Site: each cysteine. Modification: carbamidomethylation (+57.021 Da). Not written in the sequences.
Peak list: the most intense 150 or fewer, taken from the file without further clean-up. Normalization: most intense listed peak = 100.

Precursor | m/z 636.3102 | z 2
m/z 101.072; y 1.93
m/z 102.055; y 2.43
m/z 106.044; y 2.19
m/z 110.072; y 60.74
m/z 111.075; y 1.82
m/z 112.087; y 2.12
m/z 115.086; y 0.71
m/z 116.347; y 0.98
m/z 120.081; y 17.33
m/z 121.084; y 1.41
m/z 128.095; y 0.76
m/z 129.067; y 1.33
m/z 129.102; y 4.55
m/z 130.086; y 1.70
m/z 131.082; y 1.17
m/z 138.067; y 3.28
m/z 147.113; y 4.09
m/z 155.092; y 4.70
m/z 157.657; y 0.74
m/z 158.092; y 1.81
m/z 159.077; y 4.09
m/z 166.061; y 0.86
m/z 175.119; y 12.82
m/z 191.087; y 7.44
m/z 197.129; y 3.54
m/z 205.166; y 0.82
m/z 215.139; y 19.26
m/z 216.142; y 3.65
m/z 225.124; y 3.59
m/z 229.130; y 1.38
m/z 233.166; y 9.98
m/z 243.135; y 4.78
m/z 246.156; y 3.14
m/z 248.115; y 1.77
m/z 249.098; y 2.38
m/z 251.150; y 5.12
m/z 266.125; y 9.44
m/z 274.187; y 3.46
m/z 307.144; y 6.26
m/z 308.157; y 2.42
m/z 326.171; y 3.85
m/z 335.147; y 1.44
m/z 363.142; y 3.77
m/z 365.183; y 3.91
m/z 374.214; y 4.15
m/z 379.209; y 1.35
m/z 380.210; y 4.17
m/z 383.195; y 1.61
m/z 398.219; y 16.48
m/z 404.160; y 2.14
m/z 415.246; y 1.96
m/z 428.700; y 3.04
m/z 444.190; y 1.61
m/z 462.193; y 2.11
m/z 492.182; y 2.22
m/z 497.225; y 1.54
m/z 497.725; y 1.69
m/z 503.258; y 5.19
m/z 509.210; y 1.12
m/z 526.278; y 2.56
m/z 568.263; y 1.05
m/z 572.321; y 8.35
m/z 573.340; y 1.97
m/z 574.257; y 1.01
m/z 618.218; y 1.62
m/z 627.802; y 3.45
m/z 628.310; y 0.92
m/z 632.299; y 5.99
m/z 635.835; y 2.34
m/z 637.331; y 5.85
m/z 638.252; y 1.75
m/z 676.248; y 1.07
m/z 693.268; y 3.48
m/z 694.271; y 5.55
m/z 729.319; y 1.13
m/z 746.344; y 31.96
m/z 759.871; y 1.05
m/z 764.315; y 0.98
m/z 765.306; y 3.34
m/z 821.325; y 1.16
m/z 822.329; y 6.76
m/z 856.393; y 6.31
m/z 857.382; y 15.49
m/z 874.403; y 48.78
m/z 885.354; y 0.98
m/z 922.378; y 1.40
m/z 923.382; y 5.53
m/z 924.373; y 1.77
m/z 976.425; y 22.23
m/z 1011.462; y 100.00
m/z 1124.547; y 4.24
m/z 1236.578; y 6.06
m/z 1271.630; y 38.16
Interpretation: FLHQNEEQAR (99%)
Modified residues: none | Calculated mass: 1270.6054 Da | Bonds covered: 9 of 9 | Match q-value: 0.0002 | From protein: Diacetyl reductase [(S)-acetoin forming] (budC4, A0ABY3ZF63) | Position in protein: 231-240 | Organism: Streptomyces rimosus | Stretches of unproven order: none
Annotation: Imm-Q = 101.072, Imm-E = 102.055, Imm-H = 110.072, Imm-H iso1 = 111.075, Imm-R-NH3 = 112.087, Imm-F = 120.081, Imm-F iso1 = 121.084, y1-NH3 = 158.092, y1 = 175.119, y2-NH3 = 229.130, a2 = 233.166, y2 = 246.156, internal LH = 251.150, internal HQ = 266.125, y3 = 374.214, internal LHQ = 379.209, b3-H2O = 380.210, b3 = 398.219, y7-H2O²⁺ = 428.700, y8-H2O²⁺ = 497.225, y8-NH3²⁺ = 497.725, y4 = 503.258, internal HQNE = 509.210, b4 = 526.278, p-NH3²⁺ = 627.802, y5 = 632.299, y6-NH3 = 729.319, y6 = 746.344, y7-H2O = 856.393, y7-NH3 = 857.382, y7 = 874.403, y8 = 1011.462, y9 = 1124.547

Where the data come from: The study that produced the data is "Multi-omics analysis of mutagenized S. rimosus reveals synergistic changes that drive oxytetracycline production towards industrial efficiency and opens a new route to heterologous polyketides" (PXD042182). Organism(s): Streptomyces rimosus subsp. rimosus. Sample conditions: material: cells. Digestion of the proteins employed trypsin. Spectra were acquired on Q Exactive HF. The peak lists were processed by MaxQuant, which moves fragments of known charge to their 1+ m/z.